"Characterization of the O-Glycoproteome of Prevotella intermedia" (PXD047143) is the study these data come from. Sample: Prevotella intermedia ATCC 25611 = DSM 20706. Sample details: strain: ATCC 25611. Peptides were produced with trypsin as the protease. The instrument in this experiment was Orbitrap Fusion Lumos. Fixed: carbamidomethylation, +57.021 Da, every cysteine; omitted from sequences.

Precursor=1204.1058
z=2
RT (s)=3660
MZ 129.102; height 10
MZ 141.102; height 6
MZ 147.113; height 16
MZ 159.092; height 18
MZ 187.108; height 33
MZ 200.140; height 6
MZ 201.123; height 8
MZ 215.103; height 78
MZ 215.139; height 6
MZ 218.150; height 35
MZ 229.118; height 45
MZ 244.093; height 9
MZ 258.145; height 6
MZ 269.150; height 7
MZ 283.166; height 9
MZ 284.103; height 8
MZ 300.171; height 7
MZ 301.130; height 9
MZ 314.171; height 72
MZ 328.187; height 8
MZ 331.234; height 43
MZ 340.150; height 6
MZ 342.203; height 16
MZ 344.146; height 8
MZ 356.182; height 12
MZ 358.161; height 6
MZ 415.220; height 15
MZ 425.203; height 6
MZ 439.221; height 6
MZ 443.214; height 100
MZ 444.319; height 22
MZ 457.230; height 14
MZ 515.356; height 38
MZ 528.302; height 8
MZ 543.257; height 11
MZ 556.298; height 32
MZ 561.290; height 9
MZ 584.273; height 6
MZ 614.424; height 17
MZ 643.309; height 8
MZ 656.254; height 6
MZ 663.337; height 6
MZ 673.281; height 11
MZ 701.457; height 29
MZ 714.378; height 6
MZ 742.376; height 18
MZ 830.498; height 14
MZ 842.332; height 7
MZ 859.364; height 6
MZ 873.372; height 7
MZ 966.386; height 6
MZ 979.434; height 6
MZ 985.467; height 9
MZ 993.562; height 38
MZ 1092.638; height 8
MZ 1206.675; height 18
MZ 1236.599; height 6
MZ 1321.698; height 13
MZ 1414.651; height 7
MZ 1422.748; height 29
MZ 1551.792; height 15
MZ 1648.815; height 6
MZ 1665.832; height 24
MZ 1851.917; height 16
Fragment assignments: 147.11 -> y_1; 218.15 -> y_2; 331.23 -> y_3; 444.32 -> y_4; 515.36 -> y_5; 614.42 -> y_6; 701.46 -> y_7; 830.50 -> y_8; 993.56 -> y_9; 1092.64 -> y_10; 1206.68 -> y_11; 1321.70 -> y_12; 1422.75 -> y_13; 1551.79 -> y_14; 1665.83 -> y_15; 1851.92 -> y_16; 215.10 -> b_2; 314.17 -> b_3; 443.21 -> b_4; 556.30 -> b_5; 742.38 -> b_6; 985.47 -> b_8; 1414.65 -> b_12; 129.10 -> y_1-H2O; 200.14 -> y_2-H2O; 201.12 -> y_2-NH3; 1648.82 -> y_15-NH3; 425.20 -> b_4-H2O; 187.11 -> a_2; 415.22 -> a_4; 528.30 -> a_5; 714.38 -> a_6; 229.12 -> int VE; 244.09 -> int NE; 258.15 -> int SVA; 300.17 -> int LW; 301.13 -> int WN; 328.19 -> int VVE; 342.20 -> int VEL; 543.26 -> int ELWN; 159.09 -> imm(W)
Rank 1: DVVELWNETDNVYESVAIIAK
Assignment confidence: 0.99
PTMs: none
Precursor mass error: +0.7 ppm
Share of listed intensity explained: 84%
Bond coverage: 19 of 20
Protein: DNA-directed RNA polymerase subunit omega (CLI71_02580, A0A0H5B4R9)
Protein positions: 16-36
Protein's organism: Prevotella intermedia
Precursor neutral mass: 2406.197 Da